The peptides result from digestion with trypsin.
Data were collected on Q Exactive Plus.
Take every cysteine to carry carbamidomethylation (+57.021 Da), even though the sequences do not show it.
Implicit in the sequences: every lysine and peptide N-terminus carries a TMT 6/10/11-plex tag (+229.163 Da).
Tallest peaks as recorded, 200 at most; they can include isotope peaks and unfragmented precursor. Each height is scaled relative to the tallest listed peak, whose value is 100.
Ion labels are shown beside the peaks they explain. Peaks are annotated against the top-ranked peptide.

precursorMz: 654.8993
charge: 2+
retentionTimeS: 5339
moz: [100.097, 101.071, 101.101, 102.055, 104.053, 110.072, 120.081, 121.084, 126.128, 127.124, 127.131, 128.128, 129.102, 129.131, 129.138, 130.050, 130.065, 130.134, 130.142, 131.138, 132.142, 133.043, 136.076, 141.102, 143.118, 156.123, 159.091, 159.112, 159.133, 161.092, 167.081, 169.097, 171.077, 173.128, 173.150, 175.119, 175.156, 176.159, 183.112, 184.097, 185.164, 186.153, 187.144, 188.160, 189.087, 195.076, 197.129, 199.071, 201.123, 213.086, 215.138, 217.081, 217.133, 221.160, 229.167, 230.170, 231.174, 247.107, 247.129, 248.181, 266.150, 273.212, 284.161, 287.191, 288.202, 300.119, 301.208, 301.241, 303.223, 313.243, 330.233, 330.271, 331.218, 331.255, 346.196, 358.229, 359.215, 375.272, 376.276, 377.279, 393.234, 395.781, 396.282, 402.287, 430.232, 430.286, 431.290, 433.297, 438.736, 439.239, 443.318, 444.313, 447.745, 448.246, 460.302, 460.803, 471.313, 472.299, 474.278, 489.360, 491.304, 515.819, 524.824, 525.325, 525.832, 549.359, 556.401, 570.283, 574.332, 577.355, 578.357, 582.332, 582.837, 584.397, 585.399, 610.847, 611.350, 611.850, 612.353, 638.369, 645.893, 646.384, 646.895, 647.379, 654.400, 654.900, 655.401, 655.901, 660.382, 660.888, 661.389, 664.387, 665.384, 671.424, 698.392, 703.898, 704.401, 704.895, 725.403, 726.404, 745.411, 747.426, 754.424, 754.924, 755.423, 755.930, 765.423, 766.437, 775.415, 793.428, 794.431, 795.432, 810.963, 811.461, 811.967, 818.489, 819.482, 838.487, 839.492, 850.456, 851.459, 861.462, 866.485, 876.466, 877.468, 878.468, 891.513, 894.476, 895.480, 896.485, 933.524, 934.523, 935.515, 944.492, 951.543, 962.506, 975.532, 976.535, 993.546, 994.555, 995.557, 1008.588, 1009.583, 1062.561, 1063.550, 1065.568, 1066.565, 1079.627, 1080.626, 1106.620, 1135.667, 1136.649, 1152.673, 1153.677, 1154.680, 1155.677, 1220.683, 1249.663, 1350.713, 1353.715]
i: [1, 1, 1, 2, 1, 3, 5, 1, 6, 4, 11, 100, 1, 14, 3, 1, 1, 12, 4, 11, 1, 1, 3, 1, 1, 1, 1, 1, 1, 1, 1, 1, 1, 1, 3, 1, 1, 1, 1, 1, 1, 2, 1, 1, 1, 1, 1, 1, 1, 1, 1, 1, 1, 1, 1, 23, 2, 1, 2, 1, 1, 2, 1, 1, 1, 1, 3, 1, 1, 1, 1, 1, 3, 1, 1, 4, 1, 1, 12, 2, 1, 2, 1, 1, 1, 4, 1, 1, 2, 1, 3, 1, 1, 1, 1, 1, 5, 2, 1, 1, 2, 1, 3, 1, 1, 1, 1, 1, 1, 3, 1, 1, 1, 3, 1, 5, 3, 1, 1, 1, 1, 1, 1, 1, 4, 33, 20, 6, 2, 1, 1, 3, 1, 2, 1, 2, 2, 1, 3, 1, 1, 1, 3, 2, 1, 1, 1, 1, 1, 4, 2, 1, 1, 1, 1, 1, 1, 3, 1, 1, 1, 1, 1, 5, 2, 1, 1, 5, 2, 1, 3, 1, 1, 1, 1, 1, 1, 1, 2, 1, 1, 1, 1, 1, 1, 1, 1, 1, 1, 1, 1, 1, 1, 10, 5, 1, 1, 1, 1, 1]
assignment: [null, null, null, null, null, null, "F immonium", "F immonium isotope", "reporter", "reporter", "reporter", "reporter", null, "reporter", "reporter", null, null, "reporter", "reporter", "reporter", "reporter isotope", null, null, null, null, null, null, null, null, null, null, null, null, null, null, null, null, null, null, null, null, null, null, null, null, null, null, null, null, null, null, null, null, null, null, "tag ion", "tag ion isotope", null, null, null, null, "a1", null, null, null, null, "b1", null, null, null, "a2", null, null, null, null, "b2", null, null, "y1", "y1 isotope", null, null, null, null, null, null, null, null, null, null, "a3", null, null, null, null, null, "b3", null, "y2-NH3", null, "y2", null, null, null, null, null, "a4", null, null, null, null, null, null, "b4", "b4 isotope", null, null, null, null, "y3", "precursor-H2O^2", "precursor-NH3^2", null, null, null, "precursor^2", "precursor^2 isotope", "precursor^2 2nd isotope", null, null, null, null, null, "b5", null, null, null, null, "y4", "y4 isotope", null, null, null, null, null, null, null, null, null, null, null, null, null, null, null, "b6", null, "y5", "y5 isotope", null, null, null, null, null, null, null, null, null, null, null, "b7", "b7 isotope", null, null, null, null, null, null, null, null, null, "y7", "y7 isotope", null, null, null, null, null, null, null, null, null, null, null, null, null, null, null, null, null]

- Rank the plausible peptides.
  AGILSFDK (prob. 99%)